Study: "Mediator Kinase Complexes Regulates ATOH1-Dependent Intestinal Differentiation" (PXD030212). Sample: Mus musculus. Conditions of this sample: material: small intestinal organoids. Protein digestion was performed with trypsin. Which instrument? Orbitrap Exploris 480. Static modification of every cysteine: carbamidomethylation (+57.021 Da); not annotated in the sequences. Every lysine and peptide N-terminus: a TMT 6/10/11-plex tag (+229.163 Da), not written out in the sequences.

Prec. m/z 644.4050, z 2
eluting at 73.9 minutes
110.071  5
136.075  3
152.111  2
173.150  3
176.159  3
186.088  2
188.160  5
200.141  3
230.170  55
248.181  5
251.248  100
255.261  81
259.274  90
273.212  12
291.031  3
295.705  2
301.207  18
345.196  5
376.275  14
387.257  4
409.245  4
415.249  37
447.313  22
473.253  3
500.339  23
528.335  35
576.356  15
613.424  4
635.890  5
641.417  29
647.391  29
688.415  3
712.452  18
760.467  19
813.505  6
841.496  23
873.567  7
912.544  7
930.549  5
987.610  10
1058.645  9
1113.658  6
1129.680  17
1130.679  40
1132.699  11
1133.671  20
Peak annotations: 230.170 tag ion, 415.249 b2, 528.335 b3, 641.417 b4, 647.391 y4, 841.496 b6, 500.339 a3, 447.313 y2, 760.467 y5, 301.207 b1, 712.452 b5, 576.356 y3, 376.275 y1, 273.212 a1, 987.610 y7, 912.544 b7, 873.567 y6, 813.505 a6, 635.890 parent-NH3++, 387.257 a2, 613.424 a4
Proposed peptides:
1) ANLLAEAK (prob. 0.99)
PTMs: only the fixed ones | Mass error: -0.7 ppm | Explained intensity: 48% | Backbone bonds with an ion: 7 of 7 | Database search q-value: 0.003 | Protein: Immunoglobulin G-binding protein A (spa, P38507) | Taxon: Staphylococcus aureus